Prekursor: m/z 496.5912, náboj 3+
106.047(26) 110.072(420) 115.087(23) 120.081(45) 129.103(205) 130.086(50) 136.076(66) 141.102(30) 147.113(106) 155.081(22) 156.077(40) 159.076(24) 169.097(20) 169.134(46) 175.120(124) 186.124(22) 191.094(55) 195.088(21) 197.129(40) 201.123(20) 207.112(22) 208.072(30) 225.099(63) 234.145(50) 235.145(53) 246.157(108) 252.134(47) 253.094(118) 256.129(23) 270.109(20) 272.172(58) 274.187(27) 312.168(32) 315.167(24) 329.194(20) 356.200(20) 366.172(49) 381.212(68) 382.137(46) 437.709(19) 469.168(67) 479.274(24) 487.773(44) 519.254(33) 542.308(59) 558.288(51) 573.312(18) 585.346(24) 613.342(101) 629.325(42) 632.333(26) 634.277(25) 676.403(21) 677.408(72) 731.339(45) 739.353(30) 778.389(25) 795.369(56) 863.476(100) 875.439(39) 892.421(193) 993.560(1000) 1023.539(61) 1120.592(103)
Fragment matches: {"147.113": "y1", "558.288": "y6", "629.325": "y7", "315.167": "y7 2+", "875.439": "y9", "186.124": "b3 2+", "542.308": "b5", "613.342": "b6", "129.103": "y1-H2O", "130.086": "y1-NH3", "201.123": "y2-NH3", "585.346": "a6"}
Peptide call: RLTGNAVM[Oxidation]APGDAAK (probable, 90%)
Calculated monoisotopic mass: 1486.7562 Da | Error: -3.0 ppm | Share of listed intensity explained: 16% | Cleavages seen: 6 of 14 | Taxon: Streptomyces rimosus

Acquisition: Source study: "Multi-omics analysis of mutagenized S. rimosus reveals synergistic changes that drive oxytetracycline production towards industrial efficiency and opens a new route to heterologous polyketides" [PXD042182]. Sample: Streptomyces rimosus subsp. rimosus. Sample conditions: material: cells. The proteins underwent trypsin digestion. Data were collected on Q Exactive HF. The software merged each recognised isotope cluster into one peak at charge 1.